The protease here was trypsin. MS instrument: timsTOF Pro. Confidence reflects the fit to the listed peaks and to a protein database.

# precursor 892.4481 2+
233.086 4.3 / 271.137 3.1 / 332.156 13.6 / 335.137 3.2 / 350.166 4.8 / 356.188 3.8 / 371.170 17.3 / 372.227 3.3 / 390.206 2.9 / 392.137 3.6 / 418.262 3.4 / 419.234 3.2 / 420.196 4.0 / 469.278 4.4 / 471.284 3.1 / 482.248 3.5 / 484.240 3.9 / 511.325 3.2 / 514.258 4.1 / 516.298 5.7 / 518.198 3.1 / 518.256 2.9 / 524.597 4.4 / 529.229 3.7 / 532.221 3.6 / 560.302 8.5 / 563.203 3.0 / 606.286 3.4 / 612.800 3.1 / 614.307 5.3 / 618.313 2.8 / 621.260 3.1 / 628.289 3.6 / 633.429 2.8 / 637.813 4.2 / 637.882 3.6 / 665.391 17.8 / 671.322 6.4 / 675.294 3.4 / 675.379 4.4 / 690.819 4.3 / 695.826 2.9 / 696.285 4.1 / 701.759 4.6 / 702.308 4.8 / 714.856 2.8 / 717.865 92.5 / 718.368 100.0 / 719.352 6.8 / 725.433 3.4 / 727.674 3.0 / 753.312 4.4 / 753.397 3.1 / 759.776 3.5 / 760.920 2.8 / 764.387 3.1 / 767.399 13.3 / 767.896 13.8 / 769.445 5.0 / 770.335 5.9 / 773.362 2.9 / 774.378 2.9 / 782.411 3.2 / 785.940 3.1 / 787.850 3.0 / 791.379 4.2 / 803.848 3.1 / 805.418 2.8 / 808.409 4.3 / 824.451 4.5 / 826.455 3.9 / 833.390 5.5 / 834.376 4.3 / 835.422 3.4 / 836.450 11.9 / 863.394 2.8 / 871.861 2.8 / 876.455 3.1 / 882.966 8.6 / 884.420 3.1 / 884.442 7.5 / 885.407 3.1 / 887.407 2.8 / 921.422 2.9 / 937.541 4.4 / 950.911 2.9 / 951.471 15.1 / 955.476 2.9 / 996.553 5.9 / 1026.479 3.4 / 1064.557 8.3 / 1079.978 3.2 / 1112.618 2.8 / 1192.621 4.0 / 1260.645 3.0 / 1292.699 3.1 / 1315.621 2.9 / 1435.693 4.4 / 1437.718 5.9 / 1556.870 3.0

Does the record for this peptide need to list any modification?
Yes. Reportable: carbamidomethylation on C6.

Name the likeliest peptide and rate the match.
#1 YSVPLC[Carbamidomethyl]IDGNPVLLSH - very high, 99%

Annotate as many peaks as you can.
718.37 y13²⁺ M+1, 717.87 y13²⁺, 665.39 y6, 371.17 internal-PLC[Carbamidomethyl], 951.47 y9, 767.90 y14²⁺ M+1, 332.16 b3-H2O, 767.40 y14²⁺, 836.45 y8, 560.30 b5, 1064.56 y10, 350.17 b3, 469.28 y4, 233.09 b2-H2O, 356.19 y3, 612.80 y11²⁺, 1315.62 b12

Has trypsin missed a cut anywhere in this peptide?
Zero missed sites.

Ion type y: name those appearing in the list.
y3, y4, y6, y8, y9, y10, y11, y13 and y14.

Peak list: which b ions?
b3, b5 and b12.

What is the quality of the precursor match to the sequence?
The expected m/z is 892.4560, making the error -8.9 ppm.